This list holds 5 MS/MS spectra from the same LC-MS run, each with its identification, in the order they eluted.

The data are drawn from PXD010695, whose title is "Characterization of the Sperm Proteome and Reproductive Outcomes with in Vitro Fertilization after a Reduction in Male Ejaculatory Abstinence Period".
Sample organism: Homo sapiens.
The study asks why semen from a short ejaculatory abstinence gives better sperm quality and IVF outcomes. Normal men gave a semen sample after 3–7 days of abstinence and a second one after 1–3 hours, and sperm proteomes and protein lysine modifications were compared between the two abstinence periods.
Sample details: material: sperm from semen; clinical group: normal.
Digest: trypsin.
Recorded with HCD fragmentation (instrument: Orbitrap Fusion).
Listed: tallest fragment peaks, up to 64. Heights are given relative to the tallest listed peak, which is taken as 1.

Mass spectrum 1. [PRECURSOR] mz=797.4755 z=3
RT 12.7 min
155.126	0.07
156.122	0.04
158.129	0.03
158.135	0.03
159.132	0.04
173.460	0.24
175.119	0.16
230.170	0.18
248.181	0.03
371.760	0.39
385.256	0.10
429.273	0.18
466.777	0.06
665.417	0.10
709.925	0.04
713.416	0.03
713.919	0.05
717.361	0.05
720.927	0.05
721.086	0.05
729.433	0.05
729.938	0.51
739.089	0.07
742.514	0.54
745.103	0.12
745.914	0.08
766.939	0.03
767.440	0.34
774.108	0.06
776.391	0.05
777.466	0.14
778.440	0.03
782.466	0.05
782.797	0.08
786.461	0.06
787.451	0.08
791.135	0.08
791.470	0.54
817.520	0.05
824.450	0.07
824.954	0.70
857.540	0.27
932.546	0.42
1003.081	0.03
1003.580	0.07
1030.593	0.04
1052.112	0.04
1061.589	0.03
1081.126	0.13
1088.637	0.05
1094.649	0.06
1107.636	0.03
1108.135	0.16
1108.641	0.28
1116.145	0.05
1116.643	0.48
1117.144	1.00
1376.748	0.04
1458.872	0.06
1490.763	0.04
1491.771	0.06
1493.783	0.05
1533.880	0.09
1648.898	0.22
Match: (+229.16)-TK(+229.16)EDEK(+229.16)DDK(+229.16)PIR
Probability: 0.99
PTMs: a TMT 6/10/11-plex tag on the N-terminus, a TMT 6/10/11-plex tag on K2, a TMT 6/10/11-plex tag on K6 and a TMT 6/10/11-plex tag on K9
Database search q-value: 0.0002
Source protein: 26S proteasome regulatory subunit 7 (PSMC2, P35998)
Organism: Homo sapiens
Neutral mass: 2389.405 Da
Order taken from the database: K2-E3
Peaks accounted for: 175.119 is y1, 230.170 is cleaved tag, 371.760 is y4^2, 385.256 is y3, 429.273 is y5^2, 466.777 is b4^2, 665.417 is y7^2, 709.925 is b6^2, 717.361 is internal DEK(+229.16)D, 720.927 is y8-H2O^2, 729.938 is y8^2, 742.514 is y4, 767.440 is b7^2, 778.440 is y9-H2O^2, 787.451 is y9^2, 791.470 is precursor-H2O^3, 817.520 is b3, 824.954 is b8^2, 857.540 is y5, 932.546 is b4, 1003.580 is b9^2, 1030.593 is y11^2, 1052.112 is b10^2, 1061.589 is b5, 1108.641 is b11^2, 1458.872 is y8, 1533.880 is b7, 1648.898 is b8

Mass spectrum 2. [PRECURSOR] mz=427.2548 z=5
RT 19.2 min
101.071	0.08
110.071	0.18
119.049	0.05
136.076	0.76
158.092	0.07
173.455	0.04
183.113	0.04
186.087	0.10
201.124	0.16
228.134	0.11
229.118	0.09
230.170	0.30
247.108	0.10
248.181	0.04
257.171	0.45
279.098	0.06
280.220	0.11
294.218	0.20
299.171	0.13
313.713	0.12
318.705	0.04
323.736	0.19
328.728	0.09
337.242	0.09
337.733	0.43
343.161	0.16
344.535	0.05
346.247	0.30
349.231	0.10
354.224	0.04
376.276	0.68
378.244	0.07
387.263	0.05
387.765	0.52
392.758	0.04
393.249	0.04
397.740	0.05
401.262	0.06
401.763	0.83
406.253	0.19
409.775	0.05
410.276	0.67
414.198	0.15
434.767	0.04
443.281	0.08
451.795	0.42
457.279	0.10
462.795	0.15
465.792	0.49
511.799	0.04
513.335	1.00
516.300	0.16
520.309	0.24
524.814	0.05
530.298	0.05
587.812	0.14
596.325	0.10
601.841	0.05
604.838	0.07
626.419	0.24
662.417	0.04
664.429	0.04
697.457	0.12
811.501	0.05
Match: (+229.16)-K(+229.16)SQQYDLNALHK(+229.16)
Probability: 0.99
PTMs: a TMT 6/10/11-plex tag on the N-terminus, a TMT 6/10/11-plex tag on K1 and a TMT 6/10/11-plex tag on K12
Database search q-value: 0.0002
Neutral mass: 2131.238 Da
Order taken from the database: none
Peaks accounted for: 101.071 is immonium Q, 110.071 is immonium H, 136.076 is immonium Y, 158.092 is internal NA-CO, 186.087 is internal NA, 201.124 is internal DL-CO, 228.134 is internal LN, 229.118 is internal DL, 230.170 is cleaved tag, 257.171 is y2^2, 279.098 is internal YD, 294.218 is b1^2, 299.171 is internal LNA, 313.713 is y3^2, 328.728 is b2-H2O^2, 337.733 is b2^2, 343.161 is internal DLN, 349.231 is y4^2, 376.276 is y1, 392.758 is b3-H2O^2, 393.249 is b3-NH3^2, 397.740 is y5-NH3^2, 401.763 is b3^2, 406.253 is y5^2, 414.198 is internal DLNA, 457.279 is b4-NH3^2, 462.795 is y6^2, 465.792 is b4^2, 511.799 is y7-NH3^2, 513.335 is y2, 520.309 is y7^2, 596.325 is b6-NH3^2, 601.841 is y8^2, 604.838 is b6^2, 626.419 is y3, 697.457 is y4, 811.501 is y5

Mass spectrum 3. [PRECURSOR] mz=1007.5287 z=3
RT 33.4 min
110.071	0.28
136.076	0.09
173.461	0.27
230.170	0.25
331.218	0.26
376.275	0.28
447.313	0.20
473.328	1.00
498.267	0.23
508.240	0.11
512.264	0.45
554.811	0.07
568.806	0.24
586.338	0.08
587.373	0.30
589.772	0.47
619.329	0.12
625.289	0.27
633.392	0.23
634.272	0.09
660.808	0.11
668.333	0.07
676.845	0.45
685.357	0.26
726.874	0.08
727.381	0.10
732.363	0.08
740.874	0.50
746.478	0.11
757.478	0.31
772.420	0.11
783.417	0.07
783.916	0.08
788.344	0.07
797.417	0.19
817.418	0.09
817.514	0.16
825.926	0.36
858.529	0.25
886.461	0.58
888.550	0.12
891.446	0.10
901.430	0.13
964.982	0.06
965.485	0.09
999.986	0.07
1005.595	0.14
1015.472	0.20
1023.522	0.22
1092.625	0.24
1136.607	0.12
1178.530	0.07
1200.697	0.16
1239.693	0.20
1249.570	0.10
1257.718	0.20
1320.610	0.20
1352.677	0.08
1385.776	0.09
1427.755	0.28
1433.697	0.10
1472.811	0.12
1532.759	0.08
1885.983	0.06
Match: (+229.16)-TPGTWNHITDQIGMFSFTGLNPK(+229.16)
Probability: 0.99
PTMs: a TMT 6/10/11-plex tag on the N-terminus and a TMT 6/10/11-plex tag on K23
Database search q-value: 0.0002
Source protein: Aspartate aminotransferase, cytoplasmic (GOT1, P17174)
Organism: Homo sapiens
Neutral mass: 3019.564 Da
Order taken from the database: P2-T4, G19-L20
Peaks accounted for: 110.071 is immonium H, 230.170 is cleaved tag, 331.218 is b1, 376.275 is y1, 473.328 is y2, 512.264 is b7^2, 568.806 is b8^2, 586.338 is b4, 587.373 is y3, 619.329 is b9^2, 668.333 is b10-NH3^2, 676.845 is b10^2, 732.363 is b11-NH3^2, 740.874 is b11^2, 757.478 is y5, 772.420 is b5, 797.417 is b12^2, 817.418 is b13-NH3^2, 825.926 is b13^2, 858.529 is y6, 886.461 is b6, 891.446 is b14^2, 964.982 is b15^2, 965.485 is b15^2 isotope, 999.986 is b16-NH3^2, 1005.595 is y7, 1023.522 is b7, 1092.625 is y8, 1136.607 is b8, 1239.693 is y9, 1352.677 is b10, 1427.755 is y11

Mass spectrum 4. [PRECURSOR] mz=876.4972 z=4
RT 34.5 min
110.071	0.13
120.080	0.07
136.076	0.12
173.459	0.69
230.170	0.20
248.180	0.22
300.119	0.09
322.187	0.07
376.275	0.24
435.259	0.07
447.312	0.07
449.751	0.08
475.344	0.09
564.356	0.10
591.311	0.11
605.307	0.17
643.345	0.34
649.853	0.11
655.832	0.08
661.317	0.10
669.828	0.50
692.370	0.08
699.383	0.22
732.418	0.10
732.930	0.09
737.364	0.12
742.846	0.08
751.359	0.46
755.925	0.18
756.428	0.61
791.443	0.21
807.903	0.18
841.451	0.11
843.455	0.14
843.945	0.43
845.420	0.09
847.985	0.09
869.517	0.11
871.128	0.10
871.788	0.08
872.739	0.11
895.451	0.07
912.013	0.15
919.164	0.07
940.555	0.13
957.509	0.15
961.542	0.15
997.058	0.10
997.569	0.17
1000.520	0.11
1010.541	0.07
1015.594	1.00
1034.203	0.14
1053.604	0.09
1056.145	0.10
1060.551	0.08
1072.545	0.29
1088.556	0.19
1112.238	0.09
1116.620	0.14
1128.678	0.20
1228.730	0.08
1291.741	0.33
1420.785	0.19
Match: (+229.16)-SVRPNDEVTAVLAVQTELK(+229.16)EC(+57.02)MVVK(+229.16)
Probability: 0.90
PTMs: a TMT 6/10/11-plex tag on the N-terminus, a TMT 6/10/11-plex tag on K19, carbamidomethylation on C21 and a TMT 6/10/11-plex tag on K25
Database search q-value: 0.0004
Source protein: Prolactin-inducible protein (PIP, P12273)
Organism: Homo sapiens
Neutral mass: 3501.960 Da
Order taken from the database: S1-D6, E7-A10, T16-V23
Peaks accounted for: 230.170 is cleaved tag, 376.275 is y1, 449.751 is b6^2, 475.344 is y2, 649.853 is b10^2, 699.383 is b11^2, 755.925 is b12^2, 791.443 is b13^2, 847.985 is y10^2, 912.013 is y11^2, 961.542 is y12^2, 997.058 is y13^2, 1053.604 is y14^2

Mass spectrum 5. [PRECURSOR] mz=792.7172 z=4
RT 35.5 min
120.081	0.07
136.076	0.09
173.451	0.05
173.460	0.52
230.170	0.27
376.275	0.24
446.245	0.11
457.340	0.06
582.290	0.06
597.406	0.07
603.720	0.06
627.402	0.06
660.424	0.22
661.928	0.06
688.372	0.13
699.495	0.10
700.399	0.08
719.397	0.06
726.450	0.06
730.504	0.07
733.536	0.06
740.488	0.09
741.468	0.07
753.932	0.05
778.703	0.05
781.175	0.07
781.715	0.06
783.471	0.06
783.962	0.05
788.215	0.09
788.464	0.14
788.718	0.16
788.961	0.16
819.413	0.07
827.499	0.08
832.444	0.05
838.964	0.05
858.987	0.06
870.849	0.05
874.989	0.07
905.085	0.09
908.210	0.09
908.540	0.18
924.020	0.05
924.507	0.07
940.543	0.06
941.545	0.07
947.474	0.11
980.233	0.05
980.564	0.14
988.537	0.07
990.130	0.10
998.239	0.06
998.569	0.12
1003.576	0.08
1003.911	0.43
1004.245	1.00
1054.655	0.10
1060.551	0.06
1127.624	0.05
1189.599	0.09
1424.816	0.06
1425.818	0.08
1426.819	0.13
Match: (+229.16)-TDLEMQIEGLK(+229.16)EELAYLK(+229.16)K(+229.16)
Probability: 0.99
PTMs: a TMT 6/10/11-plex tag on the N-terminus, a TMT 6/10/11-plex tag on K11, a TMT 6/10/11-plex tag on K18 and a TMT 6/10/11-plex tag on K19
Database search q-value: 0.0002
Source protein: Keratin, type I cytoskeletal 19 (KRT19, P08727)
Organism: Homo sapiens
Neutral mass: 3166.840 Da
Order taken from the database: T1-D2, L3-E4, G9-L10, L14-L17
Peaks accounted for: 136.076 is immonium Y, 230.170 is cleaved tag, 376.275 is y1, 446.245 is b2, 597.406 is y6^2, 603.720 is y9^3, 660.424 is y11^3, 661.928 is y7^2, 688.372 is b4, 726.450 is y8^2, 733.536 is y2, 788.215 is precursor-H2O^4, 788.464 is precursor-NH3^4, 788.718 is precursor-NH3^4 isotope, 819.413 is b5, 827.499 is y15^3, 858.987 is b11^2, 905.085 is y9^2, 908.210 is y17^3, 908.540 is y17^3 isotope, 947.474 is b6, 990.130 is y11^2, 1054.655 is y12^2, 1060.551 is b7, 1189.599 is b8